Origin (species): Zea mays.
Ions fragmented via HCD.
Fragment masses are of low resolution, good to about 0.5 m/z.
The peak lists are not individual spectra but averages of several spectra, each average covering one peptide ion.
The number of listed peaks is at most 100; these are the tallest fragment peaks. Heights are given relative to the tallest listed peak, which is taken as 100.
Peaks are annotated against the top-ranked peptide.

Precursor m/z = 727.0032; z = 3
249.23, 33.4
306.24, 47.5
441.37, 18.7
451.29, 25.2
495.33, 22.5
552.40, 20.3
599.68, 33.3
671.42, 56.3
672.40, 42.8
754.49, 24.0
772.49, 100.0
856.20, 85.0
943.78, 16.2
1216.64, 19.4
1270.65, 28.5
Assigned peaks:
671.42 y6
772.49 y7
552.40 y10^2
1216.64 y11
856.20 y15^2
306.24 b3
1270.65 b11
754.49 y7-H2O
451.29 b4-H2O
441.37 a4
Possible identities:
* FGTYLEHDIGHHTSGDHQK [very likely, 90%]
Elemental formula: C95H135N29O31
Theoretical neutral mass: 2177.9879 Da
Backbone bonds with an ion: 7 of 18